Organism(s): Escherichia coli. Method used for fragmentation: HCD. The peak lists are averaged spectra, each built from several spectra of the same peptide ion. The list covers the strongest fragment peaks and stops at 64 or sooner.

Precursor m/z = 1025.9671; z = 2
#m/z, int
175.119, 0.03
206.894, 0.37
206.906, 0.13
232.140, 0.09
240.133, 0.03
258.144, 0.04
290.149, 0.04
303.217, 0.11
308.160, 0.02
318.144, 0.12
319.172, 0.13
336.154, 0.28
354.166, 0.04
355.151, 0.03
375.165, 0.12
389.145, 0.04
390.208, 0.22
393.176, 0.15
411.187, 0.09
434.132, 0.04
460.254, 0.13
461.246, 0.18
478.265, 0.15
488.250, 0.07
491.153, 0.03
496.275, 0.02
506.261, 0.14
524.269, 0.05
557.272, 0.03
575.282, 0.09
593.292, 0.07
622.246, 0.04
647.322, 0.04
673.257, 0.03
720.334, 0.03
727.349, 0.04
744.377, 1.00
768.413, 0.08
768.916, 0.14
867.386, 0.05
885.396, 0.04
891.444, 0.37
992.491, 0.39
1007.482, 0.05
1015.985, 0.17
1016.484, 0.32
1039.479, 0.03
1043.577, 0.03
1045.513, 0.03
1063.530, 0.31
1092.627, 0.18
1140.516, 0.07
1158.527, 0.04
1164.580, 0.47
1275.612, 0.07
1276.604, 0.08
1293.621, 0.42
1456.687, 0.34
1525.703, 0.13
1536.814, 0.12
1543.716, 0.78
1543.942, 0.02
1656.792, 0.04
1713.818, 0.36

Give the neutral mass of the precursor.
Mass (neutral) 2049.920 Da, computed as (m/z − 1.00728) × 2.

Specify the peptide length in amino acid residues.
A total of 18 residues.

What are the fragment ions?
175.119 y1; 232.140 y2; 240.133 b2-H2O; 258.144 b2; 319.172 y3; 390.208 y4; 461.246 y5; 647.322 y6; 720.334 y13-NH3++; 727.349 y7-NH3; 744.377 y7; 891.444 y8; 992.491 y9; 1045.513 y10-H2O; 1063.530 y10; 1164.580 y11; 1275.612 y12-H2O; 1276.604 y12-NH3; 1293.621 y12; 1456.687 y13; 1525.703 y14-H3PO4

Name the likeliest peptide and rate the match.
- EKGIS(+79.97)YETATFPWAASGR, probability 99%

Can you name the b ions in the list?
b2.

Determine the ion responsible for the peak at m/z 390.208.
Peak m/z 390.208 -> y4: the last 4 residues (ASGR), charge 1+.

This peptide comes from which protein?
Dihydrolipoyl dehydrogenase (lpdA, P0A9P0), residues 369 to 386.